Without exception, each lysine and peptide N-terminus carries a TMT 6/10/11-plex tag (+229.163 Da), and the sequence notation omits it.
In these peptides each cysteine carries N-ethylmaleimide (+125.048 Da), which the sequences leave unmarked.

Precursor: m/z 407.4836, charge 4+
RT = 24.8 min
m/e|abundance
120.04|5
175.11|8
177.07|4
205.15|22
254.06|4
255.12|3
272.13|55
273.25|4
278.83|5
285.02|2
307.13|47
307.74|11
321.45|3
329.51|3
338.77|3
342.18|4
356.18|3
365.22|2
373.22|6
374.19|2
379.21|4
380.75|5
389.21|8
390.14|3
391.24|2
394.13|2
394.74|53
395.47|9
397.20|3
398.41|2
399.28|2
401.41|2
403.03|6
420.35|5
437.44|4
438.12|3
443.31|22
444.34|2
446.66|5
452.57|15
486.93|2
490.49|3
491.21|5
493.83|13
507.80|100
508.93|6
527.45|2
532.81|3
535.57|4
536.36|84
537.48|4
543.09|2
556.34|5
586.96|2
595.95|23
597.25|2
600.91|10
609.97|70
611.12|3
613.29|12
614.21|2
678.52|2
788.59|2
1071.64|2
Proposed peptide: SPTTTAPVSAAAAPR [probable, 90%]
PTMs: only the fixed ones; Explained intensity: 33%; Bonds covered: 5 of 14; Protein match: ETS-related transcription factor Elf-2 (Elf2, Q9JHC9); Precursor neutral mass: 1625.905 Da
Marked peaks:
m/z 536.36: b9^2+
m/z 272.13: y2
m/z 394.74: b6^2+
m/z 443.31: b7^2+
m/z 175.11: y1
m/z 420.35: y9^2+
m/z 556.34: y6
m/z 1071.64: b9

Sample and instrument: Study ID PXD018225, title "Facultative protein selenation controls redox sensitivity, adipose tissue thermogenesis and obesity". Organism(s): Mus musculus. Protease used: trypsin. Spectra were acquired by CID fragmentation; the instrument was LTQ Orbitrap Velos. Fragment m/z values are accurate only to about 0.5.